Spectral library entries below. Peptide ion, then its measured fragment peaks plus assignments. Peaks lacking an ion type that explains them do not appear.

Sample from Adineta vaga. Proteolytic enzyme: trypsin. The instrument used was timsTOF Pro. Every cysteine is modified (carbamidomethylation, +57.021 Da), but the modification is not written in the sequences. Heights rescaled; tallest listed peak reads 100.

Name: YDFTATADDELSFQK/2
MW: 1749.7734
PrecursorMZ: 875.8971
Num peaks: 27
279.098 30 b2
422.242 16 y3
426.169 33 b3
499.221 16 a4
509.203 41 b4-H2O
509.272 38 y4
527.213 48 b4
570.254 14 a5
580.240 33 b5-H2O
598.254 44 b5
622.354 28 y5
663.316 20 y12++
681.288 24 b6-H2O
699.297 21 b6
727.843 8 y13-H2O++
728.345 12 y13-NH3++
736.849 23 y13++
737.351 25 y13++ M+1
751.400 19 y6
752.333 15 b7-H2O
866.431 34 y7
866.886 38 parent-H2O++
981.453 51 y8
1052.488 79 y9
1153.537 100 y10
1224.577 37 y11
1325.614 25 y12
Posterior probability: 0.99

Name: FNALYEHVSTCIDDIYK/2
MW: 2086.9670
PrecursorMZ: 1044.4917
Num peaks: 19
262.119 27 b2
310.180 29 y2
333.157 76 b3
446.236 23 b4
538.284 58 y4
653.315 92 y5
721.324 21 b6-NH3
738.350 63 b6
766.399 79 y6
875.403 92 b7
880.891 21 b15-H2O++
962.435 32 b16-H2O++
974.475 95 b8
1027.481 35 y8
1035.973 100 parent-NH3++
1114.518 57 y9
1213.584 66 y10
1350.632 43 y11
1351.632 45 y11 M+1
Posterior probability: 0.99

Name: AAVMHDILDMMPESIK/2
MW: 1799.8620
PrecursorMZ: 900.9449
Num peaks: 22
242.150 13 b3
347.232 13 y3
384.135 12 int(MHD)
510.253 42 b5
573.326 100 y5
625.277 76 b6
704.368 22 y6
714.845 79 y12++
738.362 80 b7
780.371 49 y13++
829.907 30 y14++
835.408 39 y7
851.448 53 b8
891.928 22 parent-H2O++
950.435 36 y8
966.477 24 b9
1063.516 44 y9
1097.523 20 b10
1176.597 21 y10
1228.555 20 b11
1229.562 21 b11 M+1
1291.626 35 y11
Posterior probability: 0.99